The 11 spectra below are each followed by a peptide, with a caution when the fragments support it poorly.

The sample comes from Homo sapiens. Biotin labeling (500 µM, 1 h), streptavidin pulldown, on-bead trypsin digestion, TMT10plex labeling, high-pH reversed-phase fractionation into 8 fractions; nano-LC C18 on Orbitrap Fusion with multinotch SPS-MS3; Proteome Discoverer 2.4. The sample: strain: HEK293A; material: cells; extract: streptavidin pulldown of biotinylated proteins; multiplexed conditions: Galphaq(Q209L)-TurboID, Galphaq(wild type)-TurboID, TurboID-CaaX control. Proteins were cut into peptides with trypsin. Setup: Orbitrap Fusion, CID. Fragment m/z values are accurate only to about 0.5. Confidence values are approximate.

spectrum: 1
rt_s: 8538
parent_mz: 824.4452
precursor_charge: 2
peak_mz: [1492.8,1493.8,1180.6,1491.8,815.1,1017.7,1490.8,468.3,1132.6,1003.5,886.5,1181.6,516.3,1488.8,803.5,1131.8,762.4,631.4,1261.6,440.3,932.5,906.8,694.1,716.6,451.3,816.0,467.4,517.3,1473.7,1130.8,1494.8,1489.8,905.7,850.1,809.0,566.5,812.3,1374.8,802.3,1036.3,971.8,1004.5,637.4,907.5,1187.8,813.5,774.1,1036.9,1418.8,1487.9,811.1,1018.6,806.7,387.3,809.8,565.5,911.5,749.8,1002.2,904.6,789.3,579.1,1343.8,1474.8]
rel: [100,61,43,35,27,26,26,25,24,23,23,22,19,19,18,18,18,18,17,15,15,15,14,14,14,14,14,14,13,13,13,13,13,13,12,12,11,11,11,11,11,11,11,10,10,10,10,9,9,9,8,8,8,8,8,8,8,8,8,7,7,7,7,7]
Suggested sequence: [TMTpro]-YYMGLAEELVR
Estimated confidence: very high
Molecular formula: C69[13C]7H119N15[15N]2O21S | Theoretical neutral mass: 1646.8663 Da | Error: +5.8 ppm | Matched intensity: 34% | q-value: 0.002 | Protein match: Pyruvate carboxylase, mitochondrial (PC, P11498) | Residues: 722-732
Labelled peaks: 387.3 y3, 440.3 a1, 468.3 b1, 516.3 y4, 631.4 b2, 762.4 b3, 886.5 y8, 904.6 a5, 932.5 b5, 1003.5 b6, 1004.5 b6 M+1, 1017.7 y9, 1018.6 y9 M+1, 1132.6 b7, 1180.6 y10, 1181.6 y10 M+1, 1261.6 b8, 1374.8 b9, 1473.7 b10, 1474.8 b10 M+1

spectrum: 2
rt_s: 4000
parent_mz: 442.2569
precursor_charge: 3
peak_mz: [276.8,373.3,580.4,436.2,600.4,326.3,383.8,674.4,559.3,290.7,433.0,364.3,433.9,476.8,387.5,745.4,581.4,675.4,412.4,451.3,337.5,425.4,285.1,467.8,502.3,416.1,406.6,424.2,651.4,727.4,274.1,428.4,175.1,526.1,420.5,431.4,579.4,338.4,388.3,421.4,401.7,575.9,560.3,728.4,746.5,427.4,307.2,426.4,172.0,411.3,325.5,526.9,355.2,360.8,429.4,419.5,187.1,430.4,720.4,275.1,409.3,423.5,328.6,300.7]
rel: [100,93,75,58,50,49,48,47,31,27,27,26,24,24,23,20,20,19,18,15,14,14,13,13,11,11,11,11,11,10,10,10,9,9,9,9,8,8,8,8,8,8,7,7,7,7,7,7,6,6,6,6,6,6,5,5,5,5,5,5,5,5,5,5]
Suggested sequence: K[TMTpro]FADGEVVR
Estimated confidence: high
Runners-up: [TMTpro]-KFADGEVVR, very low
These differ only in where the modification sits.
Molecular formula: C53[13C]7H98N14[15N]2O17 | Theoretical neutral mass: 1323.7471 Da | Error: +1.3 ppm | Matched intensity: 56% | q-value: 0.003 | Protein match: Delta(14)-sterol reductase LBR (LBR, Q14739) | Residues: 5-13
Labelled peaks for the leading candidate: 175.1 y1, 274.1 y2, 290.7 b2++, 326.3 b3++, 364.3 y7-H2O++, 373.3 y3 or y7++, 383.8 b4++, 412.4 b5++, 436.2 p-H2O+++, 467.8 b6-H2O++, 476.8 b6++, 502.3 y4, 559.3 y5, 560.3 y5 M+1, 575.9 b8++, 580.4 b2, 581.4 b2 M+1, 651.4 b3, 674.4 y6, 675.4 y6 M+1, 727.4 y7-H2O, 745.4 y7, 746.5 y7 M+1

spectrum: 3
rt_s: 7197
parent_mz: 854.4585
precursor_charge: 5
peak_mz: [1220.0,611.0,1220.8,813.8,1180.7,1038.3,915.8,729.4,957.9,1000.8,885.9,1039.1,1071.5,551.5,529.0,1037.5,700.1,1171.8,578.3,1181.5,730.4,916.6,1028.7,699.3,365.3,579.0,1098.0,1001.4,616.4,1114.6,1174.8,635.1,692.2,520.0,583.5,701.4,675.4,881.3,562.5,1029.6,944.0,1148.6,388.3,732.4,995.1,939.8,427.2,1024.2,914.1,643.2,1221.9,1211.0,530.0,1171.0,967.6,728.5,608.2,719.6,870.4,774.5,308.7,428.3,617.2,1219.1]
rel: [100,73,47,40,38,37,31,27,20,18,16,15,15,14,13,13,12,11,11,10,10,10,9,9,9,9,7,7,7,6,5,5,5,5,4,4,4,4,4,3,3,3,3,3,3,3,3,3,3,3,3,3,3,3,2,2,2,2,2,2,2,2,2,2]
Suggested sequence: [TMTpro]-SSHLPTEVIEK[TMTpro]PPAVPVSFEFSDAK[TMTpro]DEN[Deamidated]ER
Estimated confidence: moderate
Runners-up: [TMTpro]-SSHLPTEVIEK[TMTpro]PPAVPVSFEFSDAK[TMTpro]DENER via the M+1 peak, very low
Protein match: Microtubule-associated protein 1B (MAP1B, P46821) | Residues: 1345-1374
Labelled peaks for the leading candidate: 308.7 b3++, 365.3 b4++, 529.0 b7++, 578.3 b8++, 616.4 b3, 617.2 b3 M+1, 729.4 b4, 730.4 b4 M+1, 813.8 y19+++, 915.8 b11++, 957.9 y20+++, 1038.3 y15++, 1071.5 y23+++, 1171.8 y18++, 1180.7 y26+++, 1220.0 y19++

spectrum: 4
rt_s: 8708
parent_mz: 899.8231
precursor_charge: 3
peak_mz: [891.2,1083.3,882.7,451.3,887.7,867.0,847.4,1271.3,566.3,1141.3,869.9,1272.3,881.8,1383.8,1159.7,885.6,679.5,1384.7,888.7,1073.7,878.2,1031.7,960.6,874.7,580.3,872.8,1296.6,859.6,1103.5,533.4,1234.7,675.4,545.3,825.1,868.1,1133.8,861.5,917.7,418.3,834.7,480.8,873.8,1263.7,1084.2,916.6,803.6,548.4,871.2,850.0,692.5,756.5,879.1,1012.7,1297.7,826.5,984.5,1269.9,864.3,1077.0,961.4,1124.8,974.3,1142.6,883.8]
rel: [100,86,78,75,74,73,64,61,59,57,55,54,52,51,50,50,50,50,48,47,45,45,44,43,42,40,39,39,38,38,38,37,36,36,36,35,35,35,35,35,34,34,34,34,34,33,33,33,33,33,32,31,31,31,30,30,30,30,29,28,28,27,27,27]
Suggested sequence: [TMTpro]-IN[Deamidated]GEQLLQISHQDLEELGVTR
Estimated confidence: high
Molecular formula: C110[13C]7H194N30[15N]2O40 | Theoretical neutral mass: 2696.4306 Da | Error: +6.3 ppm | Matched intensity: 33% | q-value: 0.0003
Labelled peaks: 418.3 b1, 533.4 b2, 545.3 y5, 580.3 y10++ or y15+++, 692.5 y12++ or b10-H2O++, 803.6 y7, 847.4 b5, 916.6 y8, 960.6 b6, 961.4 b6 M+1, 1012.7 b15++, 1031.7 y9, 1073.7 b7, 1077.0 b16++, 1083.3 y19++, 1124.8 b17-H2O++, 1133.8 b17++, 1159.7 y10, 1296.6 y11, 1297.7 y11 M+1, 1383.8 y12, 1384.7 y12 M+1

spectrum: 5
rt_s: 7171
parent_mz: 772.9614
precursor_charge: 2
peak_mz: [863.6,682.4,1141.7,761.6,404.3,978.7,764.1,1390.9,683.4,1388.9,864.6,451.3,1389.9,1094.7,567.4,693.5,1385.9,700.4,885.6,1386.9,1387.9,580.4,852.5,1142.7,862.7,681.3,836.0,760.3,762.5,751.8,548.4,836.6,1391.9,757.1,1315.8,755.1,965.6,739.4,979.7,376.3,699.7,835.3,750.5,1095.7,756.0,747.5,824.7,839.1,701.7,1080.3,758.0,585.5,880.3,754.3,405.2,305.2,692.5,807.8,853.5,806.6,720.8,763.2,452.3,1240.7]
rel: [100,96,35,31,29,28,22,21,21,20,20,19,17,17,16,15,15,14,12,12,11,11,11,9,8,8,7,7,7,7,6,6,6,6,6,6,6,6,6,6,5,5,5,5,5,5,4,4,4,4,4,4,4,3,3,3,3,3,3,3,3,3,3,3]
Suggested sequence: [TMTpro]-VYN[Deamidated]GILEK[TMTpro]
Estimated confidence: very high
Molecular formula: C59[13C]14H119N11[15N]4O20 | Theoretical neutral mass: 1543.9107 Da | Error: -1.6 ppm | Matched intensity: 61% | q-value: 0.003 | Protein match: Stromal interaction molecule 2 (STIM2, Q9P246) | Residues: 670-677
Labelled peaks: 376.3 a1, 404.3 b1, 405.2 b1 M+1, 451.3 y1, 452.3 y1 M+1, 567.4 b2, 580.4 y2, 682.4 b3, 683.4 b3 M+1, 693.5 y3, 739.4 b4, 764.1 p-H2O++, 806.6 y4, 852.5 b5, 853.5 b5 M+1, 863.6 y5, 864.6 y5 M+1, 965.6 b6, 978.7 y6, 979.7 y6 M+1, 1094.7 b7, 1095.7 b7 M+1, 1141.7 y7, 1142.7 y7 M+1

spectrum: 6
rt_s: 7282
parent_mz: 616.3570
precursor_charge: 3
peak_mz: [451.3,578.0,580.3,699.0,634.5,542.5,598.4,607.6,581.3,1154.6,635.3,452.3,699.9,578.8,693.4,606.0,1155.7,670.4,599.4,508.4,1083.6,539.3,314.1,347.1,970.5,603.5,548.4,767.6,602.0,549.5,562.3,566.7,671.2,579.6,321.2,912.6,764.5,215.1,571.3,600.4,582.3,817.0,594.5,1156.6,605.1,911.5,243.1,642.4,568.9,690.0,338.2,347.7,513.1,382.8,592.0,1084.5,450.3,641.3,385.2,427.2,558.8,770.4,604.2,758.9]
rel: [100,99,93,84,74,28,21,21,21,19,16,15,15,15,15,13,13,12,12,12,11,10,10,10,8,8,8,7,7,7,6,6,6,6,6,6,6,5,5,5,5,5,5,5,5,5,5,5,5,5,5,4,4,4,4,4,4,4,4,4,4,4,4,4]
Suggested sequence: DVVAQQESILALEK[TMTpro]
Estimated confidence: very high
Molecular formula: C75[13C]7H140N18[15N]2O27 | Theoretical neutral mass: 1846.0372 Da | Error: +6.5 ppm | Matched intensity: 69% | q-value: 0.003 | Protein match: Transcription initiation factor TFIID subunit 2 (TAF2, Q6P1X5) | Residues: 658-671
Labelled peaks: 215.1 b2, 314.1 b3, 382.8 y4++, 385.2 b4, 451.3 y1, 452.3 y1 M+1, 539.3 y7++, 542.5 b10++, 562.3 y2-H2O, 568.9 b11-H2O++, 578.0 b11++, 580.3 y2, 581.3 y2 M+1, 634.5 b12++, 641.3 b6, 693.4 y3, 699.0 b13++, 764.5 y4, 767.6 y11++, 770.4 b7, 817.0 y12++, 970.5 b9, 1083.6 b10, 1084.5 b10 M+1, 1154.6 b11, 1155.7 b11 M+1

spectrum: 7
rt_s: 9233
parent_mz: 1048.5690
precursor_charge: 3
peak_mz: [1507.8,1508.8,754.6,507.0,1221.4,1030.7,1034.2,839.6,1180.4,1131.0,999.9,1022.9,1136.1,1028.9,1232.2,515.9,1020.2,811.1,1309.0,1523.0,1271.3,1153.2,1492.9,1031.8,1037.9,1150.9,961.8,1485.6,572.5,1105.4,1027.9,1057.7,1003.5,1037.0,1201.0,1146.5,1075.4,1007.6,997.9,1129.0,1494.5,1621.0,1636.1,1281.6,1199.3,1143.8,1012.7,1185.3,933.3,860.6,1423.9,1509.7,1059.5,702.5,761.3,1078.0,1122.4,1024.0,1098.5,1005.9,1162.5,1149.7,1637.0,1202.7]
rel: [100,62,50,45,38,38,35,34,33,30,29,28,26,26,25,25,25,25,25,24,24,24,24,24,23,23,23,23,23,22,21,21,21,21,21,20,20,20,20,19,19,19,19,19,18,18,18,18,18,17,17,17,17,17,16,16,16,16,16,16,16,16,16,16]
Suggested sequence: [TMTpro]-LILSETSIFDVLPNFFYHSNQVVR via the M+1 peak
Estimated confidence: low
Runners-up: [TMTpro]-LILSETSIFDVLPN[Deamidated]FFYHSNQVVR, very low
Labelled peaks for the leading candidate: 702.5 y6, 754.6 y12++, 811.1 y13++, 839.6 y7, 860.6 b5 or y14++, 961.8 b6, 997.9 b15++, 1030.7 b7-H2O, 1031.8 b7-H2O M+1, 1143.8 b8-H2O or b17-H2O++, 1149.7 y9, 1221.4 b18++, 1309.0 b9, 1423.9 b10, 1507.8 y12, 1508.8 y12 M+1, 1523.0 b11, 1621.0 y13, 1636.1 b12, 1637.0 b12 M+1

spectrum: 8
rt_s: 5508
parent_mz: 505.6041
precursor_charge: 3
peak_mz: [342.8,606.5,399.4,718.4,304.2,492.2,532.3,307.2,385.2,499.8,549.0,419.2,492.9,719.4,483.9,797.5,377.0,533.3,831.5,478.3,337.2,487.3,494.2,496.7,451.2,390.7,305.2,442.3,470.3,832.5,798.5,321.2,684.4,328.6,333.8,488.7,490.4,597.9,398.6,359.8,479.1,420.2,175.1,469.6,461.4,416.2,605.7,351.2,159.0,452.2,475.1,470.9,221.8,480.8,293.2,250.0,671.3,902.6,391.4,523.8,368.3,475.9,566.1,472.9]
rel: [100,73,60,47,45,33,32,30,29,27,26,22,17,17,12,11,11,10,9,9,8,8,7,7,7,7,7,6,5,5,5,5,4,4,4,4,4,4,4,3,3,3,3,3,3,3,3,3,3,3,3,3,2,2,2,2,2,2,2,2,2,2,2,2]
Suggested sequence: [TMTpro]-HGNALWLN[Deamidated]ER
Estimated confidence: very high
Molecular formula: C61[13C]7H104N18[15N]2O19 | Theoretical neutral mass: 1513.7962 Da | Error: -3.8 ppm | Matched intensity: 70% | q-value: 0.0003 | Protein match: Propionyl-CoA carboxylase alpha chain, mitochondrial (PCCA, P05165) | Residues: 279-288
Labelled peaks: 175.1 y1, 304.2 y2, 307.2 b3++, 342.8 b4++, 359.8 y5++, 399.4 b5++, 416.2 y6++, 419.2 y3, 420.2 y3 M+1, 442.3 b1, 492.2 b6++, 532.3 y4, 533.3 y4 M+1, 549.0 b7++, 606.5 b8++, 684.4 b4, 718.4 y5, 719.4 y5 M+1, 797.5 b5, 798.5 b5 M+1, 831.5 y6, 832.5 y6 M+1, 902.6 y7

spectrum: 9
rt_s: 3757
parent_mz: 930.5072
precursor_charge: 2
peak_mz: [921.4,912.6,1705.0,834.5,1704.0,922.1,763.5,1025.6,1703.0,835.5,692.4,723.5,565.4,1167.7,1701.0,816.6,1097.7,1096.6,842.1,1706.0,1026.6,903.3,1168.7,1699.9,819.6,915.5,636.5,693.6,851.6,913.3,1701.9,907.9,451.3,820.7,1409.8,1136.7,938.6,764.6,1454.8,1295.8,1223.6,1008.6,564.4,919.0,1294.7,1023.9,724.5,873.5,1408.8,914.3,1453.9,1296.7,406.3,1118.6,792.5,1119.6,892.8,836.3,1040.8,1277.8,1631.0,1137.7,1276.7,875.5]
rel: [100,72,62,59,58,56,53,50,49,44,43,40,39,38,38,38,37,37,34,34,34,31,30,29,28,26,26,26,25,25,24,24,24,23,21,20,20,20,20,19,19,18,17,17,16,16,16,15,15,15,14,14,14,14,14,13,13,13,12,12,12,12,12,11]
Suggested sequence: [TMTpro]-TSAQAASSQSANK[TMTpro] via the M+1 peak
Estimated confidence: very high
Molecular formula: C64[13C]14H133N19[15N]4O28 | Theoretical neutral mass: 1858.0041 Da | Matched intensity: 51% | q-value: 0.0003 | Protein match: Transmembrane protein 131 (TMEM131, Q92545) | Residues: 1247-1259
Labelled peaks: 406.3 b1, 451.3 y1, 564.4 b3, 565.4 y2, 636.5 y3, 692.4 b4, 693.6 b4 M+1, 723.5 y4, 724.5 y4 M+1, 763.5 b5, 764.6 b5 M+1, 816.6 b6-H2O, 834.5 b6, 851.6 y5, 921.4 p-H2O++, 938.6 y6, 1008.6 b8, 1025.6 y7, 1026.6 y7 M+1, 1096.6 y8, 1118.6 b9-H2O, 1136.7 b9, 1137.7 b9 M+1, 1167.7 y9, 1168.7 y9 M+1, 1223.6 b10, 1276.7 b11-H2O, 1277.8 y10-H2O or b11-NH3, 1294.7 b11, 1295.8 y10, 1296.7 y10 M+1, 1408.8 b12, 1453.9 y12

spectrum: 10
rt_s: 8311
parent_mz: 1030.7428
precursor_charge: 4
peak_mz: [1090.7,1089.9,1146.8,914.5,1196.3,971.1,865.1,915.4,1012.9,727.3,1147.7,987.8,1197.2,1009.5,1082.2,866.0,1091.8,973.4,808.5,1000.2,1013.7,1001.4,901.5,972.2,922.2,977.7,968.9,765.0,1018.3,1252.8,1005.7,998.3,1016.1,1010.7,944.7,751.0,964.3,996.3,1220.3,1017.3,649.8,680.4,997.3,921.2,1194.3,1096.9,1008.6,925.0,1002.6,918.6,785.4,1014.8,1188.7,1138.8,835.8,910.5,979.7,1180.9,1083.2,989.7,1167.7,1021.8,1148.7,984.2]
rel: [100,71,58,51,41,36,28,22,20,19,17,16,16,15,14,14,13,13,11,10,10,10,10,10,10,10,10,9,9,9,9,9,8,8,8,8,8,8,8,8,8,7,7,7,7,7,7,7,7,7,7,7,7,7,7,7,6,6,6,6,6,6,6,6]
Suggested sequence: [TMTpro]-MMITEEQMDSDIVIPQDVTEDC[Carbamidomethyl]GM[Oxidation]AEHLEK[TMTpro] via the M+1 peak
Estimated confidence: moderate
Labelled peaks: 680.4 b3, 727.3 y16+++, 765.0 y17+++, 910.5 b5, 914.5 b13++, 971.1 b14++, 977.7 y14++, 1089.9 y16++, 1146.8 y17++, 1167.7 b7, 1196.3 y18++, 1252.8 y19++

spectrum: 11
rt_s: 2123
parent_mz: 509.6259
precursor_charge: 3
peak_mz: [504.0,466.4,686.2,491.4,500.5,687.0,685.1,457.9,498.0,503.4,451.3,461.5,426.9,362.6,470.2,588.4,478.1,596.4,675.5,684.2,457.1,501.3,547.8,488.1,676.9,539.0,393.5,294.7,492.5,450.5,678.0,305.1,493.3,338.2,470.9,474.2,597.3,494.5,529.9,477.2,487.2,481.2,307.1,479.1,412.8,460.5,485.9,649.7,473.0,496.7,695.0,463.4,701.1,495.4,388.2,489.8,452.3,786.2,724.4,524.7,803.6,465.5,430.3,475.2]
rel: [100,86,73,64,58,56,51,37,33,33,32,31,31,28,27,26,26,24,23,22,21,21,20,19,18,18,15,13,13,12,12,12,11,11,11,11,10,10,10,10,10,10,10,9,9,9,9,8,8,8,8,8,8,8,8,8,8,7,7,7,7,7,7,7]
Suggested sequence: [TMTpro]-GPHQQSHK[TMTpro]
Estimated confidence: very high
Molecular formula: C54[13C]14H109N17[15N]4O18 | Theoretical neutral mass: 1525.8611 Da | Error: -3.4 ppm | Matched intensity: 30% | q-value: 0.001 | Protein match: Filaggrin (FLG, P20930)
Labelled peaks: 426.9 b5++, 451.3 y1, 452.3 y1 M+1, 466.4 y5++, 470.2 b6++, 504.0 p-H2O+++, 539.0 b7++, 588.4 y2, 596.4 b3, 597.3 b3 M+1, 675.5 y3, 724.4 b4, 803.6 y4